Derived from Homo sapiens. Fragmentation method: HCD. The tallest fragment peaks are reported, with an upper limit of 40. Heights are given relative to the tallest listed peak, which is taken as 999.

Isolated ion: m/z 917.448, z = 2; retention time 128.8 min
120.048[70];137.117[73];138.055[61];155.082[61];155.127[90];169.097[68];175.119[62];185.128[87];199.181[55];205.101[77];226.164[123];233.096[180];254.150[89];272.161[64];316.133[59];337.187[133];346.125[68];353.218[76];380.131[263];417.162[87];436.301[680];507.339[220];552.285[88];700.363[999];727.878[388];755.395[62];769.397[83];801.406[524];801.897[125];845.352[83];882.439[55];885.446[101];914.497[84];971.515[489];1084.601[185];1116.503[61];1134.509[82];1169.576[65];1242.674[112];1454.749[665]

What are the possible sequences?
{"TMM(+15.99)PDGTLGLTPPTTER": "90%"}

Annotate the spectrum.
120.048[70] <?>;137.117[73] <?>;138.055[61] <?>;155.082[61] <?>;155.127[90] <?>;169.097[68] <?>;175.119[62] <y1>;185.128[87] <?>;199.181[55] <?>;205.101[77] <a2>;226.164[123] <?>;233.096[180] <b2>;254.150[89] <internal-GTL-H2O>;272.161[64] <internal-GTL>;316.133[59] <b3-CH4SO>;337.187[133] <?>;346.125[68] <?>;353.218[76] <?>;380.131[263] <b3>;417.162[87] <?>;436.301[680] <?>;507.339[220] <?>;552.285[88] <?>;700.363[999] <y6>;727.878[388] <y14++>;755.395[62] <?>;769.397[83] <?>;801.406[524] <y7>;801.897[125] <?>;845.352[83] <b8-H2O>;882.439[55] <?>;885.446[101] <prec-CH4SO++>;914.497[84] <y8>;971.515[489] <y9>;1084.601[185] <y10>;1116.503[61] <b11-H2O>;1134.509[82] <b11>;1169.576[65] <?>;1242.674[112] <y12>;1454.749[665] <y14>

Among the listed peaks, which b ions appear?
b2, b3 and b11.

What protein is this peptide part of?
Non-POU domain-containing octamer-binding protein (NONO, Q15233), residues 418 to 434.

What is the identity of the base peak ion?
Ion: y6. m/z: 700.363. Corresponds to the last 6 residues (PPTTER), charge 1+.

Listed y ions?
y1, y6, y7, y8, y9, y10, y12 and y14.